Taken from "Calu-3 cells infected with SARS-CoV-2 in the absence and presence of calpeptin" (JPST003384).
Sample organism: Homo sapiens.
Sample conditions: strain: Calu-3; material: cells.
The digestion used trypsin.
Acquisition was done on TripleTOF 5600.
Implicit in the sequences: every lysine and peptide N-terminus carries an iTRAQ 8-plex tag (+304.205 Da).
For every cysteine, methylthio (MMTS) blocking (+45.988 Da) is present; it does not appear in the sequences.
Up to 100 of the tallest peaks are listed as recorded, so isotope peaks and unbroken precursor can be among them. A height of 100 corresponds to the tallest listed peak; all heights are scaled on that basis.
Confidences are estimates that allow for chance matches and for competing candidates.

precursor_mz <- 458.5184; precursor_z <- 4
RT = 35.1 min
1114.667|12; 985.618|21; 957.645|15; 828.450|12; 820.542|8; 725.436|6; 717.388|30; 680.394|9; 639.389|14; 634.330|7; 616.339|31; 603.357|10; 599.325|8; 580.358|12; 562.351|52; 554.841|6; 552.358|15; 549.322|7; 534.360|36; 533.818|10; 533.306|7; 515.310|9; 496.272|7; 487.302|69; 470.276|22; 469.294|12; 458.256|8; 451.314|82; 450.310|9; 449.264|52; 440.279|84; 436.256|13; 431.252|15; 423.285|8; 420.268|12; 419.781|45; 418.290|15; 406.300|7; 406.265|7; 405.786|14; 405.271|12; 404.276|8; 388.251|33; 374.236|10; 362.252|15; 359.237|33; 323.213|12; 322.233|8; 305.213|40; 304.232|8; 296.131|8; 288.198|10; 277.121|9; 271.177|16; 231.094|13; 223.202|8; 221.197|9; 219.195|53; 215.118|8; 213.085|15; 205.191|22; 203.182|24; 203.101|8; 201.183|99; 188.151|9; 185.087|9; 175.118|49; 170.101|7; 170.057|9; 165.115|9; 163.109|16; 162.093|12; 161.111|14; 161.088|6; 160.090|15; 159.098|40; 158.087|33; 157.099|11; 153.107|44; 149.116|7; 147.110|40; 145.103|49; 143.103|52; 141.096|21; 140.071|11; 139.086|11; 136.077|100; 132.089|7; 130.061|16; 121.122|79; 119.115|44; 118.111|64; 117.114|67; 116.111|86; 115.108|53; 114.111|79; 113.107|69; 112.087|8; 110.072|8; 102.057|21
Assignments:
mz,ion
175.118,y1+ +R
288.198,y2+ +L
359.237,y3+ +A
487.302,y4+ +Q
616.339,y5+ +E
717.388,y6+ +T
406.265,b1+ +T
419.781,b2++ +K
985.618,b3+ +F
1114.667,b4+ +E
271.177,y2-NH3+
470.276,y4-NH3+
599.325,y5-NH3+
820.542,b2-H2O+
549.322,b4-NH3++
957.645,a3+
112.087,imm(R-NH3)
305.213,cleaved tag
113.107,tag reporter
114.111,tag reporter
115.108,tag reporter
116.111,tag reporter
117.114,tag reporter
118.111,tag reporter
119.115,tag reporter
121.122,tag reporter
Suggested sequence: TKFETEQALR
Confidence: confident, 99%
Not ruled out: none found
Calculated mass: 1830.0461 Da
Mass error: -0.9 ppm
Intensity explained: 39%
Cleavages seen: 9 of 9
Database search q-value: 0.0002
Observed mass: 1830.044 Da
Order not shown by the fragments: none